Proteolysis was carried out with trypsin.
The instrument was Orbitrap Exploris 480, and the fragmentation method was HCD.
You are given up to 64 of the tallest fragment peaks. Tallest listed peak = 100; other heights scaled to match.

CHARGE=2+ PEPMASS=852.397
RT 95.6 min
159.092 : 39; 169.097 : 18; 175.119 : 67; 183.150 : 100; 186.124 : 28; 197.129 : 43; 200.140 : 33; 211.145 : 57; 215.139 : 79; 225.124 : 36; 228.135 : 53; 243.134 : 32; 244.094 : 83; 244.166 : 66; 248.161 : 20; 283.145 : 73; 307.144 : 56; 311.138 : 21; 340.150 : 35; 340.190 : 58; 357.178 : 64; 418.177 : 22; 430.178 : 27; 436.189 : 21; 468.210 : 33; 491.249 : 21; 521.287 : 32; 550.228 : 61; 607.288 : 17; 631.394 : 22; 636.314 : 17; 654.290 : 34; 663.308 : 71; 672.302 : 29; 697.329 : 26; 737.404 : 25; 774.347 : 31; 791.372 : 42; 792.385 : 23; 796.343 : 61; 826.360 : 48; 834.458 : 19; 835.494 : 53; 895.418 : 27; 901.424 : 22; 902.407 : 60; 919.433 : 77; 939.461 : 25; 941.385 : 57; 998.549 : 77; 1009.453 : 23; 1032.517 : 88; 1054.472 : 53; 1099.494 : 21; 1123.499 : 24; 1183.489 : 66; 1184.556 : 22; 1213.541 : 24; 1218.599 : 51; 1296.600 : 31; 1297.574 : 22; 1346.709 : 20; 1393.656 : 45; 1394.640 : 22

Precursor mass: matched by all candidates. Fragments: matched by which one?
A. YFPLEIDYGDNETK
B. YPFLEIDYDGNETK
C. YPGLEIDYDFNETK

A, namely YFPLEIDYGDNETK. Matched b and y ions: 10 for A, 8 for B and 3 for C.

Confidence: 99%
Fragment ions: 248.161 = y2 +TK, 491.249 = y4 +NE, 826.360 = y7 +YGD, 941.385 = y8 +D, 1054.472 = y9 +I, 1296.600 = y11 +LE, 1393.656 = y12 +P, 697.329 = y12++, 311.138 = b2 +YF, 1213.541 = b10, 283.145 = a2
Likely also present: ELDQWIQQLNEC[Carbamidomethyl]K/2 at m/z 852.41, with 243.134 = b2, 307.144 = y2, 436.189 = y3, 550.228 = y4, 672.302 = b5, 791.372 = y6, 919.433 = y7, 1032.517 = y8, 1218.599 = y9